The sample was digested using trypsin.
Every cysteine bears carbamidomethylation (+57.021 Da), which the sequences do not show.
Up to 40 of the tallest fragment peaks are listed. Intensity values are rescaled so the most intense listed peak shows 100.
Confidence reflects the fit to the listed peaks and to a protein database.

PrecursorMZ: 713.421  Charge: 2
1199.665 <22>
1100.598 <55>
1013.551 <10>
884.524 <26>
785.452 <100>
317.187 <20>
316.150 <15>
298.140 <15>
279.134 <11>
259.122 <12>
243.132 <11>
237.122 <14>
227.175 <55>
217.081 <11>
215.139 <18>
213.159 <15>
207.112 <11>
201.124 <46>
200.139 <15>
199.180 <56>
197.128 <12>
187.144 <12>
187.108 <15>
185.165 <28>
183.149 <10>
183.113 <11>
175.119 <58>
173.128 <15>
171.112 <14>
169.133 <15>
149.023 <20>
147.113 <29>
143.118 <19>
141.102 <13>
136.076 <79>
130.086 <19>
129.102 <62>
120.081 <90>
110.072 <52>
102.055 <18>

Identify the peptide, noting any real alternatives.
{"ILVSEVPSLAIER": "99%"}

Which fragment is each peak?
102.055 = imm(E), 175.119 = y(1), 199.180 = a(2), 227.175 = b(2), 298.140 = int VSE-H2O, 316.150 = int VSE, 785.452 = y(7), 884.524 = y(8), 1013.551 = y(9), 1100.598 = y(10), 1199.665 = y(11)

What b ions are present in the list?
b2.

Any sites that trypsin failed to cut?
No.